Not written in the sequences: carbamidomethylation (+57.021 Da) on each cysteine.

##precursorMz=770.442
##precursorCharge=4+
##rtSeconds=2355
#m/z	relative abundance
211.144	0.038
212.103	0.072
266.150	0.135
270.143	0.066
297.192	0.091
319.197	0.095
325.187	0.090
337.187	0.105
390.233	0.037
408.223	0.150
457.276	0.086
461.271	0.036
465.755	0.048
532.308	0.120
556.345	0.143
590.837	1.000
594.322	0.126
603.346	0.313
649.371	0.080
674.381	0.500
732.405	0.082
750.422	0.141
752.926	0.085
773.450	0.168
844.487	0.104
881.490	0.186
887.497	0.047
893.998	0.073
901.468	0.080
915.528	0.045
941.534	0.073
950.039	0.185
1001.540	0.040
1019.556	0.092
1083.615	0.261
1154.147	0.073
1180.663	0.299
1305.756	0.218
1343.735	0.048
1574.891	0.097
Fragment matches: 211.144 -> int(PL); 212.103 -> int(PGG); 266.150 -> int(PPA); 270.143 -> int(TPA); 319.197 -> y3; 325.187 -> int(PGGL); 337.187 -> int(PPAA); 390.233 -> y4; 408.223 -> int(PPAAA); 461.271 -> y5; 532.308 -> y6; 556.345 -> b6; 590.837 -> y14^2; 603.346 -> y7; 649.371 -> int(PPMPLL); 674.381 -> y8; 752.926 -> y18^2; 773.450 -> y9; 844.487 -> y10; 881.490 -> b9; 887.497 -> y21^2; 915.528 -> y11; 941.534 -> b20-NH3^2; 950.039 -> b20^2; 1083.615 -> y13; 1180.663 -> y14; 1305.756 -> b13; 1574.891 -> b16
Best candidate: VGKAVTPPMPLLTPATPGGLPPAAAVAAAAATAK, probable
Mods: none | Molecular formula: C140H236N36O39S | Taxon: Homo sapiens | Observed mass: 3077.739 Da | Residues the ladder does not order: V1-T6, P7-M9, P10-T13, P14-T16, P17-L20, P22-A23, T32-K34

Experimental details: The sample analysed here came from Homo sapiens. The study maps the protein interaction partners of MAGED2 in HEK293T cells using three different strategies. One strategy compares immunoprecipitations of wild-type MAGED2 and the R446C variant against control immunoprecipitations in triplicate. Recorded for this sample: strain: HEK293T; material: cells. The protease here was trypsin. Which fragmentation method? HCD.